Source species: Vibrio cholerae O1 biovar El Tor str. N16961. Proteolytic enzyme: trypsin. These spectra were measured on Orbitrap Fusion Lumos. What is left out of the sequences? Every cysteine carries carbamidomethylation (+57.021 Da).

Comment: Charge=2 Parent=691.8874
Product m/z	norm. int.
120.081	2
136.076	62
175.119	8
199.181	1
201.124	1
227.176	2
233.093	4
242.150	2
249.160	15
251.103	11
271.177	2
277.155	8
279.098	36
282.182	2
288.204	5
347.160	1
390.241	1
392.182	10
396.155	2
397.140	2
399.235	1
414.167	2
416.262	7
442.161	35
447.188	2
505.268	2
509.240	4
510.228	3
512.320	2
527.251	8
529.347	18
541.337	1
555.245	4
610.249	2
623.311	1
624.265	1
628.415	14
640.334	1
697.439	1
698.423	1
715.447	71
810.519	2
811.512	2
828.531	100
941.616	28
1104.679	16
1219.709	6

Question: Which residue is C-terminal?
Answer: Arginine, symbol R.

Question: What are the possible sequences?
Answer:
- YDYILSVLQLR	99%

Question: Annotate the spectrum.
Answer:
- 175.119: y_1
- 288.204: y_2
- 416.262: y_3
- 529.347: y_4
- 628.415: y_5
- 715.447: y_6
- 828.531: y_7
- 941.616: y_8
- 1104.679: y_9
- 1219.709: y_10
- 279.098: b_2
- 442.161: b_3
- 555.245: b_4
- 271.177: y_2-NH3
- 399.235: y_3-NH3
- 512.320: y_4-NH3
- 697.439: y_6-H2O
- 698.423: y_6-NH3
- 810.519: y_7-H2O
- 811.512: y_7-NH3
- 251.103: a_2
- 414.167: a_3
- 527.251: a_4
- 199.181: int. IL-CO
- 201.124: int. LS
- 227.176: int. IL
- 242.150: int. LQ
- 249.160: int. YI-CO
- 277.155: int. YI
- 390.241: int. YIL
- 392.182: int. DYI
- 505.268: int. DYIL
- 136.076: Y immonium

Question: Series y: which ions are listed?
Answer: y1, y2, y3, y4, y5, y6, y7, y8, y9 and y10.